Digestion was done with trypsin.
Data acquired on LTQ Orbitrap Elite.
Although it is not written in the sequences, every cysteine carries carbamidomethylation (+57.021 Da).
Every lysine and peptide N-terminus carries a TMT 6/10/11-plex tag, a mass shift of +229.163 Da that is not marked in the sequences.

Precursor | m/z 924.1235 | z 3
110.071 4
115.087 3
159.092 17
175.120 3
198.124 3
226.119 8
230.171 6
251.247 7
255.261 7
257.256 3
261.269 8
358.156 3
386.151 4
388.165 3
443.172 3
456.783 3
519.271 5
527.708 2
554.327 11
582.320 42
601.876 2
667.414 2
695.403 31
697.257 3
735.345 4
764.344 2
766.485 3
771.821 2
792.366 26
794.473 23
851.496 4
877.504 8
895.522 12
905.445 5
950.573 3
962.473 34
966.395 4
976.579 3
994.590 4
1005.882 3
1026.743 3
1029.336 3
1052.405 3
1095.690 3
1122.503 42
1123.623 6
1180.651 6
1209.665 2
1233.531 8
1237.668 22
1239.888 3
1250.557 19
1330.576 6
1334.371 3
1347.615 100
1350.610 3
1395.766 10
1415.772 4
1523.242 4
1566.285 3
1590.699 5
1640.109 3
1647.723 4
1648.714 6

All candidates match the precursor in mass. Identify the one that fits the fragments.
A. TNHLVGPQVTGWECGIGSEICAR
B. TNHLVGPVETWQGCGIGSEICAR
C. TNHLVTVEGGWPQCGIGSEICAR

C, namely TNHLVTVEGGWPQCGIGSEICAR. The b and y ion matches total 11 for A, 11 for B and 19 for C.

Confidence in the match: confident
Ion assignments: y1 = 175.120, y4 = 519.271, y6 = 735.345, y7 = 792.366, y8 = 905.445, y9 = 962.473, y10 = 1122.503, y11 = 1250.557, y12 = 1347.615, y14 = 1590.699, y15 = 1647.723, b3 = 582.320, b4 = 695.403, b5 = 794.473, b6 = 895.522, b7 = 994.590, b8 = 1123.623, b9 = 1180.651, b10 = 1237.668, y11-NH3 = 1233.531, y12-NH3 = 1330.576, b6-H2O = 877.504, b7-H2O = 976.579, a3 = 554.327, int PQ-CO = 198.124, int PQ = 226.119, int PQC = 386.151, int CGIG = 388.165, int PQCG = 443.172, imm(H) = 110.071, imm(W) = 159.092, whole tag = 230.171, y15 M+1 = 1648.714